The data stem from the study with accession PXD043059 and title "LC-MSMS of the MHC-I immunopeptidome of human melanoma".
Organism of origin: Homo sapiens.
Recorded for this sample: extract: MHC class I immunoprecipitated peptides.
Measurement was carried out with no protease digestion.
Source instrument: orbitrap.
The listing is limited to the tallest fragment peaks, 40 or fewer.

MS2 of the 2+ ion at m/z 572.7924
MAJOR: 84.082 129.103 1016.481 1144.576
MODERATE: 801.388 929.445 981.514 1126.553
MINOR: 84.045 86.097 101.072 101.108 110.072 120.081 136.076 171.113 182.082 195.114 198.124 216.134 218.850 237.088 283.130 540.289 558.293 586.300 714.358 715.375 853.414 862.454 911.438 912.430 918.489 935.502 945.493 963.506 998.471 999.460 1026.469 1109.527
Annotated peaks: imm(Q-NH3) 84.045, imm(K-NH3) 84.082, imm(Q) 101.072, a1 101.108, imm(F) 120.081, imm(Y) 136.076, y1 182.082, b2-H2O 198.124, b2 216.134, y2 283.130, y4 586.300, y5 714.358, b6 715.375, y6 801.388, b7 862.454, y7-H2O 911.438, y7-NH3 912.430, y7 929.445, a8 935.502, b8-H2O 945.493, b8 963.506, y8-H2O 998.471, y8-NH3 999.460, y8 1016.481, parent 1144.576
Top hit: KSQSQRFTY (prob. 99%)
Chemical formula: C50H77N15O16
Mass error: +2.6 ppm
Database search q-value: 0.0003
Source protein: Nuclear factor of activated T-cells, cytoplasmic 3 (NFATC3, Q12968)
Position in protein: 689-697
Precursor neutral mass: 1143.570 Da
Residues the ladder does not order: none